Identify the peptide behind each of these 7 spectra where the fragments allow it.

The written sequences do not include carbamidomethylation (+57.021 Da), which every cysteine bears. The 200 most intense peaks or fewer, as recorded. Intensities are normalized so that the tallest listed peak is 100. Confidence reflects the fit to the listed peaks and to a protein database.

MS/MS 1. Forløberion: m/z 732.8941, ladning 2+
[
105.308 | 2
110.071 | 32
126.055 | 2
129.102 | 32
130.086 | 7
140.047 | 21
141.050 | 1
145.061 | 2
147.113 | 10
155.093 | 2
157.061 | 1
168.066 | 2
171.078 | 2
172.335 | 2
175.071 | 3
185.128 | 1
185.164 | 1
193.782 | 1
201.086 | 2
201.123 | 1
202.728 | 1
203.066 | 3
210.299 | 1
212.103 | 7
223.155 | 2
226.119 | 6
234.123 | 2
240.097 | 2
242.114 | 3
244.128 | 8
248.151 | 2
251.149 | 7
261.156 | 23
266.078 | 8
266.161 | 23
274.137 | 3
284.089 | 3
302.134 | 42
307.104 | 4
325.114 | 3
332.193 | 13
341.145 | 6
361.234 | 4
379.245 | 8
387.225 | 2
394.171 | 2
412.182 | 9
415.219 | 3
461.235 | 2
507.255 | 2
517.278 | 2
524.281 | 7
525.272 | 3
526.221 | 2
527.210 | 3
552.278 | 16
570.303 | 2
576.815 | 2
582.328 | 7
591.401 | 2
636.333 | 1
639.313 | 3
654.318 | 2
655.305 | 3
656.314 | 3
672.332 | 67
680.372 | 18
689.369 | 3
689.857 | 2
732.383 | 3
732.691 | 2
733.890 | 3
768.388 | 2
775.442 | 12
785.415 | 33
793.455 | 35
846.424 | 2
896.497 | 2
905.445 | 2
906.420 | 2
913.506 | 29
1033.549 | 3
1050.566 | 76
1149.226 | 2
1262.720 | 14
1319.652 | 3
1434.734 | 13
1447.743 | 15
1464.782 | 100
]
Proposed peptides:
1. SDVIHKIPNEANK	confident, 99%
What each peak is: y1+ 147.113, y2+ 261.156, y3+ 332.193, y4+ 461.235, y6+ 672.332, y7+ 785.415, y8+ 913.506, y9+ 1050.566, y10++ 582.328, y11+ 1262.720, b2+ 203.066, b3+ 302.134, b4+ 415.219, b5+ 552.278, b6+ 680.372, b7+ 793.455, y1-H2O+ 129.102, y1-NH3+ 130.086, y2-NH3+ 244.128, y6-H2O+ 654.318, y6-NH3+ 655.305, y7-NH3+ 768.388, y9-NH3+ 1033.549, y9-NH3++ 517.278, b7-H2O+ 775.442, a2+ 175.071, a3+ 274.137, a4+ 387.225, a5+ 524.281, parent+ 1464.782, internal-EA 201.086, internal-PN 212.103, internal-IH-CO 223.155, internal-IH 251.149, internal-HK 266.161, internal-PNE 341.145, internal-IHK 379.245, internal-PNEA 412.182, internal-PNEAN 526.221, imm. H 110.071

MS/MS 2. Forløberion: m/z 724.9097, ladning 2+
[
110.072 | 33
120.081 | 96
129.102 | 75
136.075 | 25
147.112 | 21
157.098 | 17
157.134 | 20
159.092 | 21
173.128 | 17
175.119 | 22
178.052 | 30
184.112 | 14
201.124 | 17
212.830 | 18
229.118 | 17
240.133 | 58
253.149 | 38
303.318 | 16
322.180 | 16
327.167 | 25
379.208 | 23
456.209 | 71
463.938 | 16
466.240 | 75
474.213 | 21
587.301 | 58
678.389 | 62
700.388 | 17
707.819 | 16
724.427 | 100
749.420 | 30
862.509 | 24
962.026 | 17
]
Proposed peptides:
1. (carb)-TISELLAVLSFGR	fairly confident, 90%
What each peak is: y1+ 175.119, y3+ 379.208, y4+ 466.240, y6+ 678.389, y7+ 749.420, y8+ 862.509, b4+ 474.213, b5+ 587.301, b6+ 700.388, b2-H2O+ 240.133, b3-H2O+ 327.167, b4-H2O+ 456.209, internal-IS-CO 173.128, internal-IS 201.124, imm. F 120.081

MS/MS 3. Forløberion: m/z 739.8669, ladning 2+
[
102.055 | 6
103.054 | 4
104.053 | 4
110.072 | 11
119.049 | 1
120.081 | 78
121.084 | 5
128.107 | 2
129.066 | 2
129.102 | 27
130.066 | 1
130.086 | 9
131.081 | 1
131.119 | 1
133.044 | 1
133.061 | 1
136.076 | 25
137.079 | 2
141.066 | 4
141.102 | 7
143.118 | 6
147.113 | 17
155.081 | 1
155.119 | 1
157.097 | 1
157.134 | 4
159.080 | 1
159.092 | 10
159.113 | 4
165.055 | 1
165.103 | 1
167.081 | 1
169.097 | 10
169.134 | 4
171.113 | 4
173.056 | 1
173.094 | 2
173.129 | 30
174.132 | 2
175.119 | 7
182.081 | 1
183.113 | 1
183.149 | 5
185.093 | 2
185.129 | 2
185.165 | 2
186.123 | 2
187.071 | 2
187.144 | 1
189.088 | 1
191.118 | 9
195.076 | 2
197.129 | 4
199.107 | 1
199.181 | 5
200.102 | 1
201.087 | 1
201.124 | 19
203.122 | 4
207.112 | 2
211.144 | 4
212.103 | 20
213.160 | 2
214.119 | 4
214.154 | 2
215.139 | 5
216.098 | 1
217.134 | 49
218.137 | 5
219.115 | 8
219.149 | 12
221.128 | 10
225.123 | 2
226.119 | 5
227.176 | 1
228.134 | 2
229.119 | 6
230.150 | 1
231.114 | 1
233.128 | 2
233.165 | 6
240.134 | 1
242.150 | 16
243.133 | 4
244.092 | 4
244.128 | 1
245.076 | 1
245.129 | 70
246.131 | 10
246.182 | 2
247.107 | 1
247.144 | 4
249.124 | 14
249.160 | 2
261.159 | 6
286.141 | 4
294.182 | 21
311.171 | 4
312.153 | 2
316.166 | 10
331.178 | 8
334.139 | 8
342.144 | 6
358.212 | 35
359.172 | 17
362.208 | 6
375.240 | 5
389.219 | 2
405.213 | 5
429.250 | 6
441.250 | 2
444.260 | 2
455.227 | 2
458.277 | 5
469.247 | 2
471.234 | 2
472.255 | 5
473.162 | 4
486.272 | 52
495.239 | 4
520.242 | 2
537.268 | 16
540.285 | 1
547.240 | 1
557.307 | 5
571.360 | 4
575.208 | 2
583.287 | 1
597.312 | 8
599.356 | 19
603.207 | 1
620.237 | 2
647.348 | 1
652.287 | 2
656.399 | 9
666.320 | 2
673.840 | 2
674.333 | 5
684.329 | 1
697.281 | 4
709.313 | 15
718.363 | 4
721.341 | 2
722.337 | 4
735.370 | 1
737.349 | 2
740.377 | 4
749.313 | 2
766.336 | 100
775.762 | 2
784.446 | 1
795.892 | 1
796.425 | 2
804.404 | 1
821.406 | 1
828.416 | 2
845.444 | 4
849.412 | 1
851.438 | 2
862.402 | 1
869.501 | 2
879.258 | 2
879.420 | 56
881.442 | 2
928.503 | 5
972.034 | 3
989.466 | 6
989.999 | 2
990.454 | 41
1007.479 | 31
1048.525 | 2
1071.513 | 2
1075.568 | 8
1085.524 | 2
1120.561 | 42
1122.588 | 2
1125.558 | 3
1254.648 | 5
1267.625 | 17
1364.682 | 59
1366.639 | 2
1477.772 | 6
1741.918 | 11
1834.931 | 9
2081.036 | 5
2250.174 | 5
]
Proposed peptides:
1. (carb)-APFLQIGGDNEFK	fairly confident, 85%
What each peak is: y1+ 147.113, y2+ 294.182, y4+ 537.268, y5+ 652.287, y6+ 709.313, y7+ 766.336, y8+ 879.420, y9+ 1007.479, y10+ 1120.561, y11+ 1267.625, y12+ 1364.682, b2+ 212.103, b3+ 359.172, b4+ 472.255, y1-H2O+ 129.102, y1-NH3+ 130.086, y3-H2O+ 405.213, y4-NH3+ 520.242, y7-NH3+ 749.313, y8-NH3+ 862.402, y9-H2O+ 989.466, y9-NH3+ 990.454, y9-H2O++ 495.239, y12-H2O++ 673.840, y12-NH3++ 674.333, b5-NH3+ 583.287, a3+ 331.178, a4+ 444.260, internal-IG-CO 143.118, internal-IG 171.113, internal-GD 173.056, internal-LQ-CO 214.154, internal-NE-CO 216.098, internal-PF-CO 217.134, internal-IGG 228.134, internal-FL-CO 233.165, internal-LQ 242.150, internal-NE 244.092, internal-PF 245.129, internal-FL 261.159, internal-PFL 358.212, internal-FLQ 389.219, internal-PFLQ 486.272, internal-PFLQI 599.356, imm. E 102.055, imm. F 120.081, imm. F M+1 121.084, internal-PF-CO M+1 218.137, internal-PF M+1 246.131

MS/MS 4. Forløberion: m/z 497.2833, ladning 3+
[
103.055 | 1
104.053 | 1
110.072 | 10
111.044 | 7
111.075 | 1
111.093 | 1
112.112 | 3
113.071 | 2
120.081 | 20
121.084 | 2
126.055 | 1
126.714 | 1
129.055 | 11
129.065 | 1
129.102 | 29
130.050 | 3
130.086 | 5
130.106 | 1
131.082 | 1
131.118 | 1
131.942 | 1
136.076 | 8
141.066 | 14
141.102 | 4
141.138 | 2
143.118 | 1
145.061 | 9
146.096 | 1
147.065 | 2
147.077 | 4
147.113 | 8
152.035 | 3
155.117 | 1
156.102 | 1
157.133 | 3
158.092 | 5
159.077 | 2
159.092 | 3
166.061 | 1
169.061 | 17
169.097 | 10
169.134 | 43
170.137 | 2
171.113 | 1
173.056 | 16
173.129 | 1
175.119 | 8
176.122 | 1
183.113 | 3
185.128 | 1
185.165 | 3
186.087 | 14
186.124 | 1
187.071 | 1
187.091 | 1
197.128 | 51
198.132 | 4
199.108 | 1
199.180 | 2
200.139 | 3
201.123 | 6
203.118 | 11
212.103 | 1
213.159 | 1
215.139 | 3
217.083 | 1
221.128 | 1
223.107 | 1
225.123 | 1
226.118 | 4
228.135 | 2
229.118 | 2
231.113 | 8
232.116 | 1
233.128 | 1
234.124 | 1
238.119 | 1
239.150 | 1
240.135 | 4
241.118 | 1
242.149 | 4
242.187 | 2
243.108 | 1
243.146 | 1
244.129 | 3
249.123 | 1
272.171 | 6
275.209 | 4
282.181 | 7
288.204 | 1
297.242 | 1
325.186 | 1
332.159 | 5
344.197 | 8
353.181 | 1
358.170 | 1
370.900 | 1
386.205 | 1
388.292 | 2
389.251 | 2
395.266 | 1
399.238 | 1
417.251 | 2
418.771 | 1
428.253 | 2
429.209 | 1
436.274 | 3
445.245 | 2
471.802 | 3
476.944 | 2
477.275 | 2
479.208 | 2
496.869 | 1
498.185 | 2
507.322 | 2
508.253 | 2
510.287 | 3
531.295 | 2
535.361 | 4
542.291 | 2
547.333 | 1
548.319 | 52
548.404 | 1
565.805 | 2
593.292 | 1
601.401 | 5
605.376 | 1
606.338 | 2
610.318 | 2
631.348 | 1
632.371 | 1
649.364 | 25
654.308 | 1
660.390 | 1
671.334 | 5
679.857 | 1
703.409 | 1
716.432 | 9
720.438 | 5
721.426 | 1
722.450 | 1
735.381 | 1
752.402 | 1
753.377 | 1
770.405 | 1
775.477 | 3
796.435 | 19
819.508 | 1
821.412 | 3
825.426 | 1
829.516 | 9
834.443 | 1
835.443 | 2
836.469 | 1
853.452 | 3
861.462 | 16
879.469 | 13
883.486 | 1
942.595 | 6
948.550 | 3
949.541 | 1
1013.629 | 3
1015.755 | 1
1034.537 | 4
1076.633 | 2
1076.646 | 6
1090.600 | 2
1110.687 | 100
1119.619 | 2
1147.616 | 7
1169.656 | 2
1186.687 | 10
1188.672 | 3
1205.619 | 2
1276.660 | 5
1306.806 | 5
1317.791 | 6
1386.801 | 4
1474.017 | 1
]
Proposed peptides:
1. (carb)-EIQKEVANFLKK	tentative, 40%
What each peak is: y1+ 147.113, y2+ 275.209, y3+ 388.292, y4+ 535.361, y6+ 720.438, y7+ 819.508, y8+ 948.550, y9+ 1076.646, y11+ 1317.791, b1+ 173.056, b4+ 542.291, b5+ 671.334, b6+ 770.405, y1-H2O+ 129.102, y1-NH3+ 130.086, y5-NH3+ 632.371, y6-NH3+ 703.409, y10-H2O+ 1186.687, b5-NH3+ 654.308, b6-NH3+ 753.377, a1+ 145.061, a3+ 386.205, imm. F 120.081, imm. F M+1 121.084, y1-H2O+ M+1 130.106

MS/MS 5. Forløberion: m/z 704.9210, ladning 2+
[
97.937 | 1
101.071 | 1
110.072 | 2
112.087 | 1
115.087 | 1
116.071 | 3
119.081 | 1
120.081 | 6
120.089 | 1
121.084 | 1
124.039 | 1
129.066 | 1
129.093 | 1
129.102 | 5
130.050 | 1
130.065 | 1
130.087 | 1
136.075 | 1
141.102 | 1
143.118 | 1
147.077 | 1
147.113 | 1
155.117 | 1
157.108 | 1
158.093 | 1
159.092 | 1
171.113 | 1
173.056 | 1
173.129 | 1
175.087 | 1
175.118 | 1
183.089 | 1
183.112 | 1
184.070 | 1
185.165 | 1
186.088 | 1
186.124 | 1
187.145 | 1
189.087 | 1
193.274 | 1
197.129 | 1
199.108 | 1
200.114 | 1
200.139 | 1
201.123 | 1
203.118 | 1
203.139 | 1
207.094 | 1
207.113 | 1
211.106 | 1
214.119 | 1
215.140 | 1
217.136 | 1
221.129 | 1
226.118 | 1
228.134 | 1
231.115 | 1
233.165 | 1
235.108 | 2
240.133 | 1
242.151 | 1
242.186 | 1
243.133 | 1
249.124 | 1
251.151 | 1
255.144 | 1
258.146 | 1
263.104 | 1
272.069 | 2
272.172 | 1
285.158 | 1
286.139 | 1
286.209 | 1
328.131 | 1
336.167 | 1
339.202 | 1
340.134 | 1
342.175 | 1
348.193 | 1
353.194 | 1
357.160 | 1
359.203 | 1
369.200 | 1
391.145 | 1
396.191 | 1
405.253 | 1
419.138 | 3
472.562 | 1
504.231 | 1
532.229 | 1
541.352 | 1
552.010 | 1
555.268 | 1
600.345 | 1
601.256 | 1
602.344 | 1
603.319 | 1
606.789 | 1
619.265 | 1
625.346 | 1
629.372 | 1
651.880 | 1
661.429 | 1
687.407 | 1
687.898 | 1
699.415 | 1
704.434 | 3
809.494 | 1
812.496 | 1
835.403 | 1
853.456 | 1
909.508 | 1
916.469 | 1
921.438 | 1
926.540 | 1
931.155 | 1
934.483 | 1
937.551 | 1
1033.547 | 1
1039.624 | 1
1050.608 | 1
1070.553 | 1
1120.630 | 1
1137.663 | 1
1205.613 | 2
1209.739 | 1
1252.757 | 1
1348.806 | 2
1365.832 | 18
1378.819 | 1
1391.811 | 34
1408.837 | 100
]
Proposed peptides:
1. (carb)-RGILNLVQISPR	tentative, 40%
What each peak is: y1+ 175.118, y2+ 272.172, y3+ 359.203, y5+ 600.345, y6+ 699.415, y7+ 812.496, y8+ 926.540, y9+ 1039.624, y11+ 1209.739, b1+ 200.114, b7+ 809.494, b7++ 405.253, b8+ 937.551, b10+ 1137.663, y1-H2O+ 157.108, y1-NH3+ 158.093, y2-NH3+ 255.144, y3-NH3+ 342.175, y8-NH3+ 909.508, b3-NH3+ 353.194, b10-NH3+ 1120.630, parent+ 1408.837, imm. Q 101.071, imm. R-NH3 112.087

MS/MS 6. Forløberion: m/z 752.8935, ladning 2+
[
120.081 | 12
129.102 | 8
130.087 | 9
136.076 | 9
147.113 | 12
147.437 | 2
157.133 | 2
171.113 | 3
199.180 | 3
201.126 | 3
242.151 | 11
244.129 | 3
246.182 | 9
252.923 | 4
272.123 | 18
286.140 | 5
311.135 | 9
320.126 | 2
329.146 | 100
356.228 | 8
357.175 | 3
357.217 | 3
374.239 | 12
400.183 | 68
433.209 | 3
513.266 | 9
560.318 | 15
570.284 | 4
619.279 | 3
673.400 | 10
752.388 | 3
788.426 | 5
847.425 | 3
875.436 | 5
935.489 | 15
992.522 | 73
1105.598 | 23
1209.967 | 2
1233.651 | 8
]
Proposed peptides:
1. (carb)-DIGAIGFDLWQVK	fairly confident, 85%
What each peak is: y1+ 147.113, y2+ 246.182, y3+ 374.239, y4+ 560.318, y5+ 673.400, y6+ 788.426, y7+ 935.489, y8+ 992.522, y9+ 1105.598, y11+ 1233.651, b2+ 272.123, b3+ 329.146, b4+ 400.183, b5+ 513.266, b6+ 570.284, y1-H2O+ 129.102, y1-NH3+ 130.087, y3-H2O+ 356.228, y3-NH3+ 357.217, b3-H2O+ 311.135, a2+ 244.129, internal-IG 171.113, internal-IGA 242.151, internal-GFD 320.126, internal-IGFD 433.209, imm. F 120.081

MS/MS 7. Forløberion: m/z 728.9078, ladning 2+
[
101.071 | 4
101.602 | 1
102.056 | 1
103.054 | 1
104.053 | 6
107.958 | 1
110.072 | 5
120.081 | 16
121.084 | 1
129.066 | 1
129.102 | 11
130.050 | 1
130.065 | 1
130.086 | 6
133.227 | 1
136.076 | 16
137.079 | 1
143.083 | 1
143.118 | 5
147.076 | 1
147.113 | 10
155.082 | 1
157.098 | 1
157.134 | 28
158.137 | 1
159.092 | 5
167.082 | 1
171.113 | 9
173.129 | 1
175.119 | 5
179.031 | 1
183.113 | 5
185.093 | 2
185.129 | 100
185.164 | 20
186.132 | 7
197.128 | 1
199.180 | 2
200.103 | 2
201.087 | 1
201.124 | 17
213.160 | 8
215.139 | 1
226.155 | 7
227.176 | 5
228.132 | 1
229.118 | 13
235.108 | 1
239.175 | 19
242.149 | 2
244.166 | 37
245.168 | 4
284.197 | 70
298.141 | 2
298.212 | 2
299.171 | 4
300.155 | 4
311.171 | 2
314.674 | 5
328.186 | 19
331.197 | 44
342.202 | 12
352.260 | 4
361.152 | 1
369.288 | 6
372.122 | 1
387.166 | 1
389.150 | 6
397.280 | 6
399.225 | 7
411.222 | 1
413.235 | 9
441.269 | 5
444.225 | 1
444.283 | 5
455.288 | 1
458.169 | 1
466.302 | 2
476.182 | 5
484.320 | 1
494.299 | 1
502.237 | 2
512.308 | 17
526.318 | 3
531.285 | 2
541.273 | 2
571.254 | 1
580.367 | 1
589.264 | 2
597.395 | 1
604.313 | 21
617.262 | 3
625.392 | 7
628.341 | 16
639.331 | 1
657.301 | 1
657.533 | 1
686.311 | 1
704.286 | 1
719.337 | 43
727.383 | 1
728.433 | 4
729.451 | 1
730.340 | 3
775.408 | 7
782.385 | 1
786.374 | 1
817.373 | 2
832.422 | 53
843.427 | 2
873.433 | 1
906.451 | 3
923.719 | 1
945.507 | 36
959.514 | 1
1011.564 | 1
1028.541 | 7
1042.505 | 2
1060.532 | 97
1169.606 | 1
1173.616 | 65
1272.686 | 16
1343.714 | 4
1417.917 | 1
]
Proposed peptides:
1. LAVLDLIDCISPK	confident, 99%
What each peak is: y1+ 147.113, y2+ 244.166, y3+ 331.197, y4+ 444.283, y5+ 604.313, y6+ 719.337, y7+ 832.422, y8+ 945.507, y9+ 1060.532, y10+ 1173.616, y11+ 1272.686, y12+ 1343.714, b2+ 185.129, b3+ 284.197, b4+ 397.280, b5+ 512.308, b6+ 625.392, y1-H2O+ 129.102, y1-NH3+ 130.086, y2-H2O+ 226.155, b5-H2O+ 494.299, a2+ 157.134, a4+ 369.288, a6+ 597.395, internal-AV-CO 143.118, internal-SP-CO 157.098, internal-SP-H2O 167.082, internal-AV 171.113, internal-IS-CO 173.129, internal-IS-H2O 183.113, internal-SP 185.093, internal-VL-CO 185.164, internal-LI-CO 199.180, internal-IS 201.124, internal-VL 213.160, internal-LI 227.176, internal-LD 229.118, internal-VLD 328.186, internal-LDL 342.202, internal-CIS 361.152, internal-IDC 389.150, internal-AVLD 399.225, internal-VLDL 441.269, internal-LDLI 455.288, internal-DCIS 476.182, internal-LIDC 502.237, a2+ M+1 158.137, b2+ M+1 186.132, y2+ M+1 245.168

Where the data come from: Organism(s): Nematostella vectensis. Proteins were digested with trypsin. Data acquired on Q Exactive. Fragments with a clear isotope pattern were recalculated as singly charged ions.